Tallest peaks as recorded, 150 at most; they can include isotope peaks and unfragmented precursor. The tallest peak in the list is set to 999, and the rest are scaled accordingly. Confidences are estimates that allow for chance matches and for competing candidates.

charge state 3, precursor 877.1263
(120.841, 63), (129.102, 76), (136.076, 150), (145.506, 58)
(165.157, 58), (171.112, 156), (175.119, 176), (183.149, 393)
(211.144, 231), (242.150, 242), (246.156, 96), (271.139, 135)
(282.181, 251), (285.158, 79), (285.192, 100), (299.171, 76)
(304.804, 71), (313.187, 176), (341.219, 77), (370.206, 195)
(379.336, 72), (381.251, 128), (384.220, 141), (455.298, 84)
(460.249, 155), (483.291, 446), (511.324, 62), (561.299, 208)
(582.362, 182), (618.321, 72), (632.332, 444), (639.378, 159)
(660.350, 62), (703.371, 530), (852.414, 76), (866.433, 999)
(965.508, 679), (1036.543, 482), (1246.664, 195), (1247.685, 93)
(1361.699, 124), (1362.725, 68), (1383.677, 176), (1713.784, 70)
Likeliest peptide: AVAAGIVGVQVDGMDPLAVYAATAE(+14.02)AR - 0.85
Mods: methylation on E25
Formula: C115H189N31O37S
Monoisotopic mass: 2628.3581 Da
Precursor mass error: -0.4 ppm
Matched intensity: 87%
Bonds covered: 18 of 26
From protein: Pyruvate dehydrogenase E1 component subunit alpha (pdhA, P21881)
Taxon: Bacillus subtilis
Neutral mass: 2628.357 Da
Residues whose order the peaks leave open: A1-V2, V9-M14, P16-L17, A24-E25
Peak annotations:
175.119  y1
246.156  y2
460.249  y4
561.299  y5
632.332  y6
703.371  y7
866.433  y8
965.508  y9
1036.543  y10
1246.664  y12
1361.699  y13
171.112  b2
242.150  b3
313.187  b4
370.206  b5
483.291  b6
582.362  b7
639.378  b8
1383.677  b15
285.192  a4
455.298  a6
183.149  int PL-CO
211.144  int PL
282.181  int PLA
299.171  int VAAG
341.219  int AGIV
381.251  int PLAV
384.220  int VGVQ
136.076  imm. Y

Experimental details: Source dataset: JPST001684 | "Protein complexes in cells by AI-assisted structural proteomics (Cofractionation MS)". The sample comes from Bacillus subtilis subsp. subtilis str. 168. Recorded for this sample: strain: 168. Peptides were produced with trypsin as the protease. Mass spectrometer: Q Exactive.